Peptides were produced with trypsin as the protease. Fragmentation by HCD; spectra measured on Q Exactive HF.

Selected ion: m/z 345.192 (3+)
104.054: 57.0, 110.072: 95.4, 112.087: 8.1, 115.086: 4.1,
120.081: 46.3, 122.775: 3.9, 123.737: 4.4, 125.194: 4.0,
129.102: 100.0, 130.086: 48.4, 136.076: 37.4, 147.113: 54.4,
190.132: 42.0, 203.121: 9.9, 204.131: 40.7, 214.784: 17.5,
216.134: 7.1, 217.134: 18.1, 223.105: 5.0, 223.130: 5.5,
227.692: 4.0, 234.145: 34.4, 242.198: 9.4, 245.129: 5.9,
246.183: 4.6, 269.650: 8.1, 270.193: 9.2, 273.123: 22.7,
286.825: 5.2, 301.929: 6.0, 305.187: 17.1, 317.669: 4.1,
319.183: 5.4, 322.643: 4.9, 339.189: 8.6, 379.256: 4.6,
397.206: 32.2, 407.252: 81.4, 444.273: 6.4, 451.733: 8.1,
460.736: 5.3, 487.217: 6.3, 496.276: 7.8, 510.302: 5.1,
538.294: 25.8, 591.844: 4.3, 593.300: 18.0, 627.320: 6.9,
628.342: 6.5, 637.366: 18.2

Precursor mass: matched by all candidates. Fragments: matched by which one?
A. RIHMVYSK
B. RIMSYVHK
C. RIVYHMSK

Option A. Matched b and y ions per candidate: 12 for A, 2 for B and 3 for C.

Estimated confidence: 0.99
Assigned peaks: 129.102 is y1-H2O, 110.072 is immonium H, 407.252 is b3, 104.054 is immonium M, 147.113 is y1, 130.086 is y1-NH3, 204.131 is b3++, 136.076 is immonium Y, 234.145 is y2, 397.206 is y3, 538.294 is b4, 637.366 is b5, 242.198 is a2, 270.193 is b2, 339.189 is prec-H2O+++, 269.650 is b4++, 112.087 is immonium R-NH3, 496.276 is y4, 216.134 is y2-H2O, 627.320 is y5, 319.183 is b5++, 379.256 is a3